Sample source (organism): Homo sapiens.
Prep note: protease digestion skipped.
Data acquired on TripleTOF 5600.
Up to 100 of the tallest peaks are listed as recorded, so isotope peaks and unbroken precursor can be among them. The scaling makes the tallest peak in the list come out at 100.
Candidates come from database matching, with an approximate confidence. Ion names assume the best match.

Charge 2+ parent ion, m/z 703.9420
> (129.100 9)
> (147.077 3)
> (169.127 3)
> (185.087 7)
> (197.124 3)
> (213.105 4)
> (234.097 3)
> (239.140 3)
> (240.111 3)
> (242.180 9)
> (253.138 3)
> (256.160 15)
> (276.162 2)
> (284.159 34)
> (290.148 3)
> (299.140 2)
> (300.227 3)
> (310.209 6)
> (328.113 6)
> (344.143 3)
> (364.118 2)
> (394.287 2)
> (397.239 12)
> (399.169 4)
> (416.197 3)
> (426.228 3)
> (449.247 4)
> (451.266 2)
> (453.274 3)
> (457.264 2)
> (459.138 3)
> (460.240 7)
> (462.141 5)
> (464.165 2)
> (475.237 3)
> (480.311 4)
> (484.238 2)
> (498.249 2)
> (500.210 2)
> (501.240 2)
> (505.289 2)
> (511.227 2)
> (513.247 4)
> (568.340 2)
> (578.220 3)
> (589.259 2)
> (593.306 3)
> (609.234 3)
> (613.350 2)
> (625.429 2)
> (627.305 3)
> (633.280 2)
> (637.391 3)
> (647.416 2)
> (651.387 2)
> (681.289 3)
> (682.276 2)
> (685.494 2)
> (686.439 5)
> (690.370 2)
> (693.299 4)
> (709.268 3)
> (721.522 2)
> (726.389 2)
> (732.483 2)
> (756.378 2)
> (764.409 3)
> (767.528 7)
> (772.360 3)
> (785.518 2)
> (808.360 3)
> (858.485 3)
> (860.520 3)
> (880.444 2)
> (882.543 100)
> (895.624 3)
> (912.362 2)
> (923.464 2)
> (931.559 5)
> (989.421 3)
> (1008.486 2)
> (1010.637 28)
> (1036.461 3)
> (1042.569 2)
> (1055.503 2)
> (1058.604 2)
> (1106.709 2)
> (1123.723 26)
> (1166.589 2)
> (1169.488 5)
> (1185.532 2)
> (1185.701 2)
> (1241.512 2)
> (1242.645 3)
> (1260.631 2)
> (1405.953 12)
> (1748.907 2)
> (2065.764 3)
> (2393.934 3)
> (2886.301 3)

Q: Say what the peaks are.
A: y2 290.15, y4 460.24, y6 686.44, y7 785.52, y8 882.54, y9 1010.64, y10 1123.72, y12(2+) 647.42, b2 185.09, b3 284.16, b4 397.24, y10-NH3 1106.71, a3 256.16, int(PVL) 310.21, int(PVLLG) 480.31

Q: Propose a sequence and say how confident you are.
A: [Acetyl]-AAVLKPVLLGLRD, probability 99%

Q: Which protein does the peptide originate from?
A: Programmed cell death protein 2-like (PDCD2L, Q9BRP1), residues 2 to 14.